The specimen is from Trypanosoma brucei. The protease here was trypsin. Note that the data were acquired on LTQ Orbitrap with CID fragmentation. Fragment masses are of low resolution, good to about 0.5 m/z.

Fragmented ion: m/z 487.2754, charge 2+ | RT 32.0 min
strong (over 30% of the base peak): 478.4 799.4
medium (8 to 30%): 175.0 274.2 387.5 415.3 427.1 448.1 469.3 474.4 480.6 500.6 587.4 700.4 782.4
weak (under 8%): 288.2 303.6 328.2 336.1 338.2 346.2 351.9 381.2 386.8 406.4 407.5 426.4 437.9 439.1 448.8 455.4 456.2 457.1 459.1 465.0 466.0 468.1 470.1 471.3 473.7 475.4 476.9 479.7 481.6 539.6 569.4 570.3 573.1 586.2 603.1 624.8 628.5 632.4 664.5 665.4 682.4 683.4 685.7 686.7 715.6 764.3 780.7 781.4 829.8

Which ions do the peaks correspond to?
y1 at 175.0 | y2 at 274.2 | y3 at 387.5 | y4 at 500.6 | y5 at 628.5 | y6 at 715.6 | y7++ at 415.3 | b4 at 346.2 | b5 at 474.4 | b6 at 587.4 | b7 at 700.4 | b8 at 799.4 | b5-H2O at 456.2 | b6-H2O at 569.4 | b7-H2O at 682.4 | b7-NH3 at 683.4 | b8-H2O at 781.4 | b8-NH3 at 782.4 | prec-H2O++ at 478.4 | b5 isotope at 475.4

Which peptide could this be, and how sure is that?
GSNSQLLVR (0.99)